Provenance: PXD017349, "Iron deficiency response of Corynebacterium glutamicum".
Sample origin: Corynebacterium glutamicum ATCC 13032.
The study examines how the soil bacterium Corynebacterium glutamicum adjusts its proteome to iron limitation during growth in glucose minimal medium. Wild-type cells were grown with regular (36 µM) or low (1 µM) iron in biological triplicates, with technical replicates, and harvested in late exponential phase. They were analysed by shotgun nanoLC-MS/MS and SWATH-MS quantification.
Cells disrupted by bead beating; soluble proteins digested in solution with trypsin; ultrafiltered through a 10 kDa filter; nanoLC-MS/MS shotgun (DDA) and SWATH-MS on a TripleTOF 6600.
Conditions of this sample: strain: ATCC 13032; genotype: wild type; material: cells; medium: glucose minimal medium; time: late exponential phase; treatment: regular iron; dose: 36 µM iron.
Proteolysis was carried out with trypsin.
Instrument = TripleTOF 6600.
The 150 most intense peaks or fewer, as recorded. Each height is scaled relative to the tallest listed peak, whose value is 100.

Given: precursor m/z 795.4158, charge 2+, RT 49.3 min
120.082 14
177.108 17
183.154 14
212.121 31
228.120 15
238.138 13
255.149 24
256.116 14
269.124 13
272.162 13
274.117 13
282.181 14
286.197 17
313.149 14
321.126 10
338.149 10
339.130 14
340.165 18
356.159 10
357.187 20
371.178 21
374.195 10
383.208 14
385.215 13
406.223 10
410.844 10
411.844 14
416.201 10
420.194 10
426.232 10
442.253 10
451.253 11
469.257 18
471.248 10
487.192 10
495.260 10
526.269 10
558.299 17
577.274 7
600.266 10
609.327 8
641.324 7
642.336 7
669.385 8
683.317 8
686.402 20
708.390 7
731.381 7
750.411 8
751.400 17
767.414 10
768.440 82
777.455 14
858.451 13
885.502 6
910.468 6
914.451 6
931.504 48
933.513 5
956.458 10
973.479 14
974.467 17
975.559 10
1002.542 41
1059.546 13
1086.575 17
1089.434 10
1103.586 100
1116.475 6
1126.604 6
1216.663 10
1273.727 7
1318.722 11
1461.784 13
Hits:
1. QGSTITAYPLAGSAPR - 0.90
PTMs: none
Monoisotopic mass: 1588.8209 Da
Cleavages seen: 7 of 15
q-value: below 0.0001
Protein: isochorismate synthase (Cgl1292, Q8NQY0)
Position in protein: 187-202
Protein's organism: Corynebacterium glutamicum
Annotated peaks: y2-NH3 at 255.149; int PLA at 282.181; b4-H2O at 356.159; y5-H2O at 469.257; y6 at 558.299; b7-H2O at 641.324; y15^2 at 731.381; y8-H2O at 750.411; y8-NH3 at 751.400; y8 at 768.440; y9 at 931.504; y10 at 1002.542; y11-NH3 at 1086.575; b11 at 1103.586; y12 at 1216.663; y15 at 1461.784